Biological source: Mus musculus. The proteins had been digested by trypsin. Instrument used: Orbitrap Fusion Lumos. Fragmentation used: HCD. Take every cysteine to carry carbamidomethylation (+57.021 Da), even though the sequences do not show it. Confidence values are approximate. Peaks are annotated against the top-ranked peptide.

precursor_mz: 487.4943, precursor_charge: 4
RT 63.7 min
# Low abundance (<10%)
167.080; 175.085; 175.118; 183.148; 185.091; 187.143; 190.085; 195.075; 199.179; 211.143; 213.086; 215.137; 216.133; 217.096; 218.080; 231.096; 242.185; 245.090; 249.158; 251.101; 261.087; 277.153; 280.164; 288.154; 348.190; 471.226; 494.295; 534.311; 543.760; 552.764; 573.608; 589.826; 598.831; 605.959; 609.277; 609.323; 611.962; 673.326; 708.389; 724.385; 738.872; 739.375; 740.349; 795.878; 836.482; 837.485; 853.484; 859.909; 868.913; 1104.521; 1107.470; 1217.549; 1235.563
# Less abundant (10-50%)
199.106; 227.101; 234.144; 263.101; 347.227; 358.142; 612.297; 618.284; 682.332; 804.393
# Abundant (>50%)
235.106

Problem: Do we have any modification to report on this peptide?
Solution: No modification to report.

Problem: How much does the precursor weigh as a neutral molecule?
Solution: 1945.948 Da, which is the difference m/z − 1.00728 multiplied by 4.

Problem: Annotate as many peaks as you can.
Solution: 612.297 y14^3+ iso1, 618.284 y9^2+, 358.142 internal-PEM, 682.332 y10^2+, 804.393 y12^2+, 1235.563 y9, 611.962 y14^3+, 552.764 y8^2+, 183.148 a2, 868.913 y13^2+, 609.277 b10-NH3^2+, 1104.521 y8, 739.375 y11^2+ iso1, 738.872 y11^2+, 859.909 y13-H2O^2+, 348.190 b6-NH3^2+, 211.143 b2, 471.226 b4, 673.326 y10-H2O^2+, 543.760 y8-H2O^2+, 1217.549 b10-NH3, 795.878 y12-NH3^2+

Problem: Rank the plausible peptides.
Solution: LPEMLKMFEDRLCHK 99%

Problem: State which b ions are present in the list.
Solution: b2 and b4.

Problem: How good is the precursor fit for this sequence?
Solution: Calculated m/z 487.4967 implies an error of -4.9 ppm.